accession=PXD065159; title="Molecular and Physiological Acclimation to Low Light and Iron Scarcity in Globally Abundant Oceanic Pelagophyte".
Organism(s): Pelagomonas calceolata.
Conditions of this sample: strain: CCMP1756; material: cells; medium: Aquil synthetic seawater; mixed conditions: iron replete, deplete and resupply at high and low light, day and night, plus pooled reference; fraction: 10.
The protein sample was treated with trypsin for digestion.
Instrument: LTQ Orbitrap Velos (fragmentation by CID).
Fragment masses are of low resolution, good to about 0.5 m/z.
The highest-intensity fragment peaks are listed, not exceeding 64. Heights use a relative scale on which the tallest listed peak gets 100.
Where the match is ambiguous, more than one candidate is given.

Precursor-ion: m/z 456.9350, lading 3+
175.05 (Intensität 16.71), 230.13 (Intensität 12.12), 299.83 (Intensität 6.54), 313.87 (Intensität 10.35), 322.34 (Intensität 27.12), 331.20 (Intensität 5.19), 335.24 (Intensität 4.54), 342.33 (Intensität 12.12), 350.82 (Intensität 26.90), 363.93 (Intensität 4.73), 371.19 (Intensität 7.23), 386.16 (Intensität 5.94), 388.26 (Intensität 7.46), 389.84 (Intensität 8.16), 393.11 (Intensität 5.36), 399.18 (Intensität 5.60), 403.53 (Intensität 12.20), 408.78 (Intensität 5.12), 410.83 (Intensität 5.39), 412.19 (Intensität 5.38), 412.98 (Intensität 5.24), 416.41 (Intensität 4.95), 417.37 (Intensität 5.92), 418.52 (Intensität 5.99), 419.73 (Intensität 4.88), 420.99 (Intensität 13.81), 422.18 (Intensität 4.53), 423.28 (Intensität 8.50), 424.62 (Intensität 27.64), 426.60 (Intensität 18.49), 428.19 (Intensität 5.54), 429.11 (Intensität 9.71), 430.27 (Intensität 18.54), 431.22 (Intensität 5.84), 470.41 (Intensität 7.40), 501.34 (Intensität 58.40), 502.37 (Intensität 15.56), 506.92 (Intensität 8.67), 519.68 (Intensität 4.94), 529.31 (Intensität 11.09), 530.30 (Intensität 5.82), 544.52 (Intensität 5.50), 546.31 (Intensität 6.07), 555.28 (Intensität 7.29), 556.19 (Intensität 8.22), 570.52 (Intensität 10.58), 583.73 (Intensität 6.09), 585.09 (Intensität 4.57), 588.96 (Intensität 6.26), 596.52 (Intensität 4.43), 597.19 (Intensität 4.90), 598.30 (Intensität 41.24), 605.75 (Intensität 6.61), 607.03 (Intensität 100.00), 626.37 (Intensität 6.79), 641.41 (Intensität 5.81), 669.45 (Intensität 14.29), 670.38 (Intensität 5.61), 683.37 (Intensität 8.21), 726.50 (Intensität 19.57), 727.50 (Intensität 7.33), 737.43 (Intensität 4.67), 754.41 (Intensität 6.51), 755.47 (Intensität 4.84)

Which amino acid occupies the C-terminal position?
Arginine (R)

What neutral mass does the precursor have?
Neutral mass = 3 × (m/z − 1.00728) = 1367.783 Da.

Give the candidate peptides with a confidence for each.
  [TMT6plex]-TVAPAGPSAGRR (0.99)

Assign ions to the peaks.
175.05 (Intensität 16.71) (y1), 230.13 (Intensität 12.12) (y4++), 299.83 (Intensität 6.54) (n/a), 313.87 (Intensität 10.35) (n/a), 322.34 (Intensität 27.12) (y6++), 331.20 (Intensität 5.19) (n/a), 335.24 (Intensität 4.54) (n/a), 342.33 (Intensität 12.12) (n/a), 350.82 (Intensität 26.90) (y7++), 363.93 (Intensität 4.73) (n/a), 371.19 (Intensität 7.23) (n/a), 386.16 (Intensität 5.94) (n/a), 388.26 (Intensität 7.46) (y3), 389.84 (Intensität 8.16) (n/a), 393.11 (Intensität 5.36) (n/a), 399.18 (Intensität 5.60) (n/a), 403.53 (Intensität 12.20) (b7-H2O++), 408.78 (Intensität 5.12) (n/a), 410.83 (Intensität 5.39) (n/a), 412.19 (Intensität 5.38) (n/a), 412.98 (Intensität 5.24) (n/a), 416.41 (Intensität 4.95) (n/a), 417.37 (Intensität 5.92) (n/a), 418.52 (Intensität 5.99) (n/a), 419.73 (Intensität 4.88) (n/a), 420.99 (Intensität 13.81) (n/a), 422.18 (Intensität 4.53) (n/a), 423.28 (Intensität 8.50) (n/a), 424.62 (Intensität 27.64) (n/a), 426.60 (Intensität 18.49) (n/a), 428.19 (Intensität 5.54) (n/a), 429.11 (Intensität 9.71) (n/a), 430.27 (Intensität 18.54) (b2), 431.22 (Intensität 5.84) (b2 13C), 470.41 (Intensität 7.40) (y10++), 501.34 (Intensität 58.40) (b3), 502.37 (Intensität 15.56) (b3 13C), 506.92 (Intensität 8.67) (n/a), 519.68 (Intensität 4.94) (n/a), 529.31 (Intensität 11.09) (y5-NH3), 530.30 (Intensität 5.82) (n/a), 544.52 (Intensität 5.50) (n/a), 546.31 (Intensität 6.07) (y5), 555.28 (Intensität 7.29) (n/a), 556.19 (Intensität 8.22) (n/a), 570.52 (Intensität 10.58) (n/a), 583.73 (Intensität 6.09) (n/a), 585.09 (Intensität 4.57) (n/a), 588.96 (Intensität 6.26) (n/a), 596.52 (Intensität 4.43) (n/a), 597.19 (Intensität 4.90) (n/a), 598.30 (Intensität 41.24) (b4 or b11++), 605.75 (Intensität 6.61) (n/a), 607.03 (Intensität 100.00) (n/a), 626.37 (Intensität 6.79) (n/a), 641.41 (Intensität 5.81) (n/a), 669.45 (Intensität 14.29) (b5), 670.38 (Intensität 5.61) (b5 13C), 683.37 (Intensität 8.21) (y7-NH3), 726.50 (Intensität 19.57) (b6), 727.50 (Intensität 7.33) (b6 13C), 737.43 (Intensität 4.67) (n/a), 754.41 (Intensität 6.51) (n/a), 755.47 (Intensität 4.84) (n/a)

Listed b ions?
b2, b3, b5 and b6.